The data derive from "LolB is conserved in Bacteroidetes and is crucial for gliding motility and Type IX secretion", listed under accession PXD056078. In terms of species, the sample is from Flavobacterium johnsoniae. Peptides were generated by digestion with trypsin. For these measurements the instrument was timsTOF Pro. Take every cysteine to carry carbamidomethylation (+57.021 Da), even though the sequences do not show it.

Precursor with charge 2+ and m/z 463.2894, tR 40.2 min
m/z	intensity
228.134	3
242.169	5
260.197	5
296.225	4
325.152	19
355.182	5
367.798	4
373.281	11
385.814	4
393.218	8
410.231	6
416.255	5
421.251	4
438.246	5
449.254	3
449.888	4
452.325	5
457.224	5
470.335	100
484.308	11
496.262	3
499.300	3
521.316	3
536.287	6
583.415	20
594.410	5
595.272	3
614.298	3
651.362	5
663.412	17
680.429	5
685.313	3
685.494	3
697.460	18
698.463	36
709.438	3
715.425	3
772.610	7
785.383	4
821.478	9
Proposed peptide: EVNIPLLK (firm, 99%)
Mods: none; Chemical formula: C43H76N10O12; Error: -0.2 ppm; Intensity explained: 49%; Bond coverage: 5 of 7; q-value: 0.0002; Precursor neutral mass: 924.564 Da; Residues whose order the peaks leave open: E1-V2, L7-K8
Peak assignments: int. NI at 228.13; y2 at 260.20; b3-H2O at 325.15; y3 at 373.28; y4-H2O at 452.33; y4 at 470.34; y5 at 583.42; y6-NH3 at 680.43; y6 at 697.46